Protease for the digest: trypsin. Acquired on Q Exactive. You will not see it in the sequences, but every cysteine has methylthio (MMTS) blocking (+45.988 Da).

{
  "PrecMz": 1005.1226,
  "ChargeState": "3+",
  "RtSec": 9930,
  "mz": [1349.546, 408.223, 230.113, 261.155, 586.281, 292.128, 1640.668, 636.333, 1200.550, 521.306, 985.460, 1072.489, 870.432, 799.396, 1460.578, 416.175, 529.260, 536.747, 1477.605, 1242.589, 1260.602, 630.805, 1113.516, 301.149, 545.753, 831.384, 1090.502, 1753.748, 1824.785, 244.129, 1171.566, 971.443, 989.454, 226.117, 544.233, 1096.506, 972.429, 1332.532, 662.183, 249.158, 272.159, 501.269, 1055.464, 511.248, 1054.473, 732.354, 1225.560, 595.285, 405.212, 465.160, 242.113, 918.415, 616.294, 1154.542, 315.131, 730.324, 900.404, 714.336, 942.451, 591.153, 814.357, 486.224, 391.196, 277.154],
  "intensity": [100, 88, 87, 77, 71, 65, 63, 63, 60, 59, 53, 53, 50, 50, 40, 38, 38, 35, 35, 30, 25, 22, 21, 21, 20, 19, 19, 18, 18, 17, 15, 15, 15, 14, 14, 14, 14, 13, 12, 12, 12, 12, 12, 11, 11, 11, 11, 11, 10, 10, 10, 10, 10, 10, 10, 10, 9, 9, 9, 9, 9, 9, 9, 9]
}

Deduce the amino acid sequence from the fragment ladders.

The precursor ion at m/z 1005.1226 carries charge 3+, so its neutral mass is 3012.346 Da.

For the y series, read from the C-terminus and start from water plus a proton (19.018):
y2 261.155: +242.137 = a mass that would fit E + L/I, or K + N
y3 408.223: +147.068 = F
y4 521.306: +113.083 = L/I
y5 636.333: +115.027 = D
y6 799.396: +163.063 = Y
y7 870.432: +71.036 = A
y8 985.460: +115.028 = D
y9 1113.516: +128.056 = Q
y10 1200.550: +87.034 = S
y11 1349.546: +148.996 = C(+45.99)
y12 1477.605: +128.059 = Q
y13 1640.668: +163.063 = Y
y14 1753.748: +113.080 = L/I
y15 1824.785: +71.037 = A
Final y -> MH+: 1188.57 = an unassigned stretch

Beginning at a proton (1.007), read the b ions from the N-terminus:
b2 230.113: +229.106 = a mass that would fit Q + T
b3 301.149: +71.036 = A
b4 416.175: +115.026 = D
b5 529.260: +113.085 = L/I
b6 616.294: +87.034 = S
b8 831.384: +215.090 = a mass that would fit N + T, or Q + S
b9 918.415: +87.031 = S
b10 989.454: +71.039 = A
b11 1090.502: +101.048 = T
b13 1260.602: +170.100 = a mass that would fit A + V, or G + L/I

Between the cleavages of b 1090.502 and y 1824.785, by the precursor mass: 99.07 = V

Sequence with mass gaps: [229.106 Da]ADLS[215.090 Da]SATVALYQCSQDAYDLF[242.137 Da]. L = Leu or Ile.

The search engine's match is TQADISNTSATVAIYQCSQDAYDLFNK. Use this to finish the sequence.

229.106 Da is TQ, whose residues add up to 229.106.
215.090 Da is NT, whose residues add up to 215.091.
242.137 Da is NK, whose residues add up to 242.138.
Total: 3012.348 Da calculated, 3012.346 Da from the precursor.

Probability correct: 0.99
Interpreted peaks: 261.16 y2 | 408.22 y3 | 521.31 y4 | 636.33 y5 | 799.40 y6 | 870.43 y7 | 985.46 y8 | 1113.52 y9 | 1200.55 y10 | 1349.55 y11 | 1477.61 y12 | 1640.67 y13 | 1753.75 y14 | 1824.79 y15 | 230.11 b2 | 301.15 b3 | 416.18 b4 | 529.26 b5 | 616.29 b6 | 831.38 b8 | 918.42 b9 | 989.45 b10 | 1090.50 b11 | 1260.60 b13 | 244.13 y2-NH3 | 391.20 y3-NH3 | 1460.58 y12-NH3 | 511.25 b5-H2O | 814.36 b8-NH3 | 900.40 b9-H2O | 971.44 b10-H2O | 972.43 b10-NH3 | 1072.49 b11-H2O | 1171.57 b12-H2O | 1242.59 b13-H2O | 501.27 a5 | 249.16 internal-IY-CO | 272.16 internal-ATV | 277.15 internal-IY | 292.13 internal-YQ | 315.13 internal-QAD | 405.21 internal-IYQ | 465.16 internal-DAYD